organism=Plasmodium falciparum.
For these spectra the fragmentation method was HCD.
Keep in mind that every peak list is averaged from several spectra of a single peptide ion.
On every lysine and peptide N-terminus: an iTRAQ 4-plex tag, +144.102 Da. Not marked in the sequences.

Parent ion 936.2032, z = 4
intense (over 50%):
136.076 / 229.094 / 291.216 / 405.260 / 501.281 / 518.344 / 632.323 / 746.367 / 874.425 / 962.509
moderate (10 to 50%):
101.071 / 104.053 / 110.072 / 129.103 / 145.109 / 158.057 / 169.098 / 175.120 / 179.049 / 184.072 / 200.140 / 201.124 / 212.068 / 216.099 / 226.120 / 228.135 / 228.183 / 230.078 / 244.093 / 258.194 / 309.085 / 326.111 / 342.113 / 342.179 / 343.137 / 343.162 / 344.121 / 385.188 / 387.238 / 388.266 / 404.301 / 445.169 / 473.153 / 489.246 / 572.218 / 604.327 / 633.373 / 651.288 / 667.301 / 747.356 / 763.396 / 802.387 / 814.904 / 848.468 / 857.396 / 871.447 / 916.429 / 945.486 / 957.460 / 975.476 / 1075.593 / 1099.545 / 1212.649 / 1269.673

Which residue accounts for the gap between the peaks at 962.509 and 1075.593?
Subtraction gives 113.084, which matches the residue mass of leucine or isoleucine (L/I) (113.084).

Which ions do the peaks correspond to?
101.071 imm. Q | 104.053 imm. M | 110.072 imm. H | 145.109 intact tag | 200.140 internal LN-CO | 216.099 internal TN | 228.135 internal LN | 229.094 internal NN | 230.078 internal ND | 244.093 internal EN | 258.194 b1 | 291.216 y1 | 342.179 internal LNN | 343.137 internal NNN | 343.162 internal NDL | 344.121 internal NND | 387.238 b2 | 405.260 y2 | 445.169 internal TNND | 501.281 b3 | 518.344 y3 | 604.327 a4 | 632.323 b4 | 633.373 y4 | 746.367 b5 | 814.904 y13²⁺ | 848.468 y6 | 857.396 b6-NH3 | 871.447 y14²⁺ | 874.425 b6 | 945.486 y7-NH3 | 957.460 b7-H2O | 962.509 y7 | 975.476 b7 | 1075.593 y8 | 1212.649 y9 | 1269.673 y10

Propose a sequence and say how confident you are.
IENMNQTNNDLNNNNIINNMGHINTNDLNK
Est. probability: 0.99

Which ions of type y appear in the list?
y1, y2, y3, y4, y6, y7, y8, y9, y10, y13 and y14.

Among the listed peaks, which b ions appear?
b1, b2, b3, b4, b5, b6 and b7.

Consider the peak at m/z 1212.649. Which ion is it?
At m/z 1212.649 the ion is y9, which denotes the last 9 residues (HINTNDLNK), charge 1+.